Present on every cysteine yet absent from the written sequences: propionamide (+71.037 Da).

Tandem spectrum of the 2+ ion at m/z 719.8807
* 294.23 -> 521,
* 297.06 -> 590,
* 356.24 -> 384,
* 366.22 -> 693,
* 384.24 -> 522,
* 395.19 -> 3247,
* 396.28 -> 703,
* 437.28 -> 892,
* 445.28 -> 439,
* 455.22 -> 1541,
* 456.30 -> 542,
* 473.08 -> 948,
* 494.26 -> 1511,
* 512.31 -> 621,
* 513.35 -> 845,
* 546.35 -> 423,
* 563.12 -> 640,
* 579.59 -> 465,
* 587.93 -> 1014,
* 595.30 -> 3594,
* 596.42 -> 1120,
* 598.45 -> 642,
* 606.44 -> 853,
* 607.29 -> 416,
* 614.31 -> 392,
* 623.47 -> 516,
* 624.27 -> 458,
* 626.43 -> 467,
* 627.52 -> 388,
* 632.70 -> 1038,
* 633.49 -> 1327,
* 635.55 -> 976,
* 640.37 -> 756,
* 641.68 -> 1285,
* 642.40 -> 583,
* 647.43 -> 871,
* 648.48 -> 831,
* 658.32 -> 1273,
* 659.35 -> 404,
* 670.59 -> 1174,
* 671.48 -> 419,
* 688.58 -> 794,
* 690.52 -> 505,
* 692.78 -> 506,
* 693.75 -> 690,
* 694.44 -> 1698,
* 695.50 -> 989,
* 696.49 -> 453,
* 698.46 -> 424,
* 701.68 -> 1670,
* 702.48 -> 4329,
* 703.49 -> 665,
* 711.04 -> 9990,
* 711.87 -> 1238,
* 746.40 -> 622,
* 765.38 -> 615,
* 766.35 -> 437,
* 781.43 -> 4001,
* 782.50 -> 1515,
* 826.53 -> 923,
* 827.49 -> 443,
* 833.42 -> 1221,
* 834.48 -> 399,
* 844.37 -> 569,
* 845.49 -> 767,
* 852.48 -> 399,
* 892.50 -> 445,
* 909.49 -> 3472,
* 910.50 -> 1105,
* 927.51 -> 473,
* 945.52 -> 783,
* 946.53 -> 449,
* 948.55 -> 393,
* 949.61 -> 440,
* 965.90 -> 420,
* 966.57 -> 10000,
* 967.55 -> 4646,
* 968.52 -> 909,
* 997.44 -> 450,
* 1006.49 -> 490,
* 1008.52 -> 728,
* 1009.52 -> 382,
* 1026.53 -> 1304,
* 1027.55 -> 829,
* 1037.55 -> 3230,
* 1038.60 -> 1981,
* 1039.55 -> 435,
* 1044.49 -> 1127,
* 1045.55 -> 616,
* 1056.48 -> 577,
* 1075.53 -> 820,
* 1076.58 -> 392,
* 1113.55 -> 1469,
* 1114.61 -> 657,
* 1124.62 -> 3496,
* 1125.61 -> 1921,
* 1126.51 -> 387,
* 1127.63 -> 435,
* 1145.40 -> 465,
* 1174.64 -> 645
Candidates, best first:
  VGSASAGQSVTVTFK (confidence 0.99)
Modifications: none; Molecular formula: C62H103N17O22; Calculated mass: 1437.7464 Da; Mass error: +0.3 ppm; Explained intensity: 63%; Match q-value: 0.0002; Precursor neutral mass: 1437.747 Da; Order not shown by the fragments: G2-A4, F14-K15
Identified fragments: y2 294.23 | y3 395.19 | y4 494.26 | y5 595.30 | y6 694.44 | y7 781.43 | y8 909.49 | y9 966.57 | y10 1037.55 | y11 1124.62 | y14(2+) 670.59 | b6 473.08 | b8 658.32 | b10 844.37 | b11 945.52 | b12 1044.49 | y8-NH3 892.50 | y9-H2O 948.55 | b4-H2O 297.06 | b5-H2O 384.24 | b6-H2O 455.22 | b7-H2O 512.31 | b8-H2O 640.37 | b11-H2O 927.51 | b12-H2O 1026.53 | b13-H2O 1127.63 | a6 445.28 | precursor-H2O(2+) 711.04 | y3 M+1 396.28 | b6-H2O M+1 456.30 | y5 M+1 596.42 | b8 M+1 659.35 | y6 M+1 695.50 | y7 M+1 782.50 | y8 M+1 910.50 | b11 M+1 946.53 | y9 M+1 967.55 | b12-H2O M+1 1027.55 | y10 M+1 1038.60 | b12 M+1 1045.55 | y11 M+1 1125.61

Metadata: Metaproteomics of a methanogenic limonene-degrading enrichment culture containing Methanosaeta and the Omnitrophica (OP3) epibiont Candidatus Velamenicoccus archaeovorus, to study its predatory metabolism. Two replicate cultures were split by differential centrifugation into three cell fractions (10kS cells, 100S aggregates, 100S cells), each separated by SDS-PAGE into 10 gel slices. Experimental condition: run type: fraction series; organism: Methanosaeta and Candidatus Velamenicoccus archaeovorus (enrichment culture); material: cells; medium: methanogenic medium with limonene as carbon source; extract: 10 000 S pellet (10kS cells); fraction: gel slice 02. The protein sample was treated with trypsin for digestion. Setup: LTQ Orbitrap Velos, CID. Expect fragment mass errors of up to 0.5 m/z.